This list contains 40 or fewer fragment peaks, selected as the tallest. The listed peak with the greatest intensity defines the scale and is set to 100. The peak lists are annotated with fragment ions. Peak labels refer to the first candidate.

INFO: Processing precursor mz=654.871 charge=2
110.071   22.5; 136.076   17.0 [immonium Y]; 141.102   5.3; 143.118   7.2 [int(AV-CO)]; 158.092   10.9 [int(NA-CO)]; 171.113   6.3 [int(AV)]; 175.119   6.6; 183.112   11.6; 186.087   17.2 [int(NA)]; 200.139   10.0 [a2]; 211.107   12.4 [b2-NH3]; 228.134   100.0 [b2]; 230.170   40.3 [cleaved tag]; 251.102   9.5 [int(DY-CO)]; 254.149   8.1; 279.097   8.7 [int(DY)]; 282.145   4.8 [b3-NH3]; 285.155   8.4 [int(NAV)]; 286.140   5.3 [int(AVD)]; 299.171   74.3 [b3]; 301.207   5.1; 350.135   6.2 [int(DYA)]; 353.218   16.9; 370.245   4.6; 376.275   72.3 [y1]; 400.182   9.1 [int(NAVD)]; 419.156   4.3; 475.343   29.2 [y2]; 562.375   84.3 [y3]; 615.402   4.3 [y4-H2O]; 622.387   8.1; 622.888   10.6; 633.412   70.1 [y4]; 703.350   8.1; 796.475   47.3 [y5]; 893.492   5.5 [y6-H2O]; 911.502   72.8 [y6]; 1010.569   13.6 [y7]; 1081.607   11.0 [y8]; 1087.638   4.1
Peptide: INAVDYASVK(tmt)
Chance of being right: 99%
Mods: a TMT 6/10/11-plex tag on K10 | Elemental formula: C56[13C]4H98N13[15N]O18 | Calculated monoisotopic mass: 1307.7288 Da | Intensity explained: 87% | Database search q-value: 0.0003 | Species: Mus musculus | Precursor neutral mass: 1307.727 Da

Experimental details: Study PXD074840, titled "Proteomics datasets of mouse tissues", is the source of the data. Organism: Mus musculus. Experimental condition: strain: C57BL/6N; sex: male and female mixed in TMT set. Digestion enzyme: trypsin. Acquired on Orbitrap Exploris 240 with HCD.